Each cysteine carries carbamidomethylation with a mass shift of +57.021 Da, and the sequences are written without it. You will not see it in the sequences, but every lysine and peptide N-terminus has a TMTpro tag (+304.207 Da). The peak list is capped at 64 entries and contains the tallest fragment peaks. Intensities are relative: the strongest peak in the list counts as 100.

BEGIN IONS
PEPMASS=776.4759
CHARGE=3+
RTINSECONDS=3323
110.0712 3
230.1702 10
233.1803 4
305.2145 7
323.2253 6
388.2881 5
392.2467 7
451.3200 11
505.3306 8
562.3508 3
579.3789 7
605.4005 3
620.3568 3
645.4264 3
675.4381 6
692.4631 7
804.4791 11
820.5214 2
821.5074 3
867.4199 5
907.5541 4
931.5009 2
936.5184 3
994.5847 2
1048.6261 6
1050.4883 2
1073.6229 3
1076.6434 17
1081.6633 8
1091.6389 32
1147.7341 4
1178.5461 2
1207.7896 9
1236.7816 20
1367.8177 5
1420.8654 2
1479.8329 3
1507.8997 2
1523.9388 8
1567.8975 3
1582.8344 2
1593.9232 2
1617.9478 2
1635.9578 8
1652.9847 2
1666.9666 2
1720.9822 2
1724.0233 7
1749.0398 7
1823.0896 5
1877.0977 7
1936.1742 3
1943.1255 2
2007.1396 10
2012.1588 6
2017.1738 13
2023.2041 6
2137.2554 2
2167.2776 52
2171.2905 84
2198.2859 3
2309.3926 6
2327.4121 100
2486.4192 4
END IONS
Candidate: SIVAEKPSSQLQK
Probability: 0.99
Alternative assignments: none
Calculated monoisotopic mass: 2326.4042 Da
Precursor mass error: +0.7 ppm
Matched intensity: 48%
Bond coverage: 12 of 12
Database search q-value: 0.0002
Source protein: Endonuclease/exonuclease/phosphatase family domain-containing protein 1 (Eepd1, Q5XI74)
Residues: 335-347
Measured neutral mass: 2326.406 Da
Order not shown by the fragments: none
Explained peaks: 305.21 intact tag, 392.25 b1, 451.32 y1, 505.33 b2, 562.35 y2-NH3, 579.38 y2, 675.44 b4, 692.46 y3, 804.48 b5, 820.52 y4, 907.55 y5, 994.58 y6, 1073.62 y7-H2O, 1091.64 y7, 1236.78 b6, 1420.87 b8, 1507.90 b9, 1523.94 y8, 1617.95 b10-H2O, 1635.96 b10, 1652.98 y9, 1724.02 y10, 1749.04 b11, 1823.09 y11, 1877.10 b12, 1936.17 y12, 2327.41 parent

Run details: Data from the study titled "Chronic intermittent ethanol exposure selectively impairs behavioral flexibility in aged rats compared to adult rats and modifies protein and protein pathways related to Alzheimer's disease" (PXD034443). The biological source of the sample is Rattus norvegicus. Recorded for this sample: material: hippocampus; time: young adult (8 weeks old at start); tmt mix: ethanol gavage and water gavage rats; fraction: 12. Proteins were proteolysed with trypsin. Tandem mass spectra were obtained on Q Exactive HF.